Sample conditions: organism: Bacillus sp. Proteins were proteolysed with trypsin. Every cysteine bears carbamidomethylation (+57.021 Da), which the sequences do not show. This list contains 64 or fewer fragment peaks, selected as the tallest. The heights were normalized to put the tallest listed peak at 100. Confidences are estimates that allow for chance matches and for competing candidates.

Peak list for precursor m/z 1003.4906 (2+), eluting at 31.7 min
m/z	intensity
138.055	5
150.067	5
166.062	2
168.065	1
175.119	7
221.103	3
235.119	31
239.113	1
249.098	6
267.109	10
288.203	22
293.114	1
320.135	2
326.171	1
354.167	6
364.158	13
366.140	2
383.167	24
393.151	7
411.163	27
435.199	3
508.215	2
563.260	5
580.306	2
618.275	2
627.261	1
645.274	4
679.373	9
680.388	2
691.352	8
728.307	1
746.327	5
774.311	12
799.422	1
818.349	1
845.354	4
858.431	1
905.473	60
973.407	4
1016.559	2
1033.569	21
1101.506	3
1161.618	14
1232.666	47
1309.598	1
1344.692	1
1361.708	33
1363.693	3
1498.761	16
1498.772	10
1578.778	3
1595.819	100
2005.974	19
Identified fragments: y1 +R 175.119; y2 +L 288.203; y4 +YE 580.306; y5 +V 679.373; y7 +PE 905.473; y8 +K 1033.569; y9 +Q 1161.618; y10 +A 1232.666; y11 +E 1361.708; y12 +H 1498.761; y13 +P 1595.819; b4 411.163; b5 +P 508.215; b6 +H 645.274; b7 +E 774.311; b8 +A 845.354; b9 +Q 973.407; b10 +K 1101.506; y11-NH3 1344.692; y13-NH3 1578.778; y14-NH3 2+ 858.431; b4-H2O 393.151; b6-H2O 627.261; b12-H2O 1309.598; a4 383.167; a7 746.327; prec 2005.974; internal-HP 235.119; internal-EH-CO 239.113; internal-EH-H2O 249.098; internal-EH 267.109; internal-YE 293.114; internal-PEV 326.171; internal-PHEA 435.199; internal-PHEAQ 563.260; internal-PEVYE 618.275; internal-PHEAQK 691.352
Likeliest peptide: GSEHPHEAQKPEVYELR
ID confidence: high, 99%
Chemical formula: C87H132N26O29; Intensity explained: 90%; Cleavages seen: 11 of 16; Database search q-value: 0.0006; Neutral mass: 2004.967 Da; Order not shown by the fragments: G1-H4, P11-E12, Y14-E15